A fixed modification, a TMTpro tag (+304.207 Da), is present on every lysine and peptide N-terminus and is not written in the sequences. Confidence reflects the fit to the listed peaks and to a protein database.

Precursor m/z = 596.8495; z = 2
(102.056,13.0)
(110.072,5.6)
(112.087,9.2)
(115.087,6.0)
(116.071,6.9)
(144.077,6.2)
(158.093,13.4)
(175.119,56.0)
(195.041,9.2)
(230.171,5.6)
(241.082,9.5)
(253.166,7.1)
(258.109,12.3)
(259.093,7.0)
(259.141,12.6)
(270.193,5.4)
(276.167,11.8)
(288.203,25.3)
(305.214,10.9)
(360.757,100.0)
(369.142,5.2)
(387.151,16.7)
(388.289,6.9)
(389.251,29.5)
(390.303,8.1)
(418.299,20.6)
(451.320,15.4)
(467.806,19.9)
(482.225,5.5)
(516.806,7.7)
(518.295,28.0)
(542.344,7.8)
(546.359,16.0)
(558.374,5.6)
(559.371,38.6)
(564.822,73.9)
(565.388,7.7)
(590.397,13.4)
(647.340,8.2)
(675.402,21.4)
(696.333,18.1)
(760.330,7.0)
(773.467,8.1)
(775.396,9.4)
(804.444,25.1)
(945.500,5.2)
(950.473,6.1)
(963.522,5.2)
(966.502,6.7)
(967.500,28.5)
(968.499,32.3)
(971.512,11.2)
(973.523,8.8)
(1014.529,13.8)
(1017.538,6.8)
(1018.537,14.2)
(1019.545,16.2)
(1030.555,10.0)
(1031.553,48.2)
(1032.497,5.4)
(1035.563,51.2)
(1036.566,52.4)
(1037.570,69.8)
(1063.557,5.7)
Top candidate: LQEELTR - 65%; IQEELTR - 35%
Measured neutral mass: 1191.684 Da
Peak assignments (top candidate): y1 = 175.119; y2 = 276.167; y3 = 389.251; y4 = 518.295; y5 = 647.340; y6 = 775.396; b1 = 418.299; b2 = 546.359; b3 = 675.402; b4 = 804.444; y1-NH3 = 158.093; y2-NH3 = 259.141; a1 = 390.303; internal-QEE-H2O = 369.142; internal-QEE = 387.151; imm(E) = 102.056; imm(R-NH3) = 112.087; intact tag = 305.214

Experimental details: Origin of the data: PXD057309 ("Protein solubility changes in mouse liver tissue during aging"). Organism: Mus musculus. Sample details: run type: fraction series; material: liver; fraction: 22. The proteins had been digested by trypsin. Mass spectrometer: Orbitrap Exploris 480. Fragmentation method: HCD.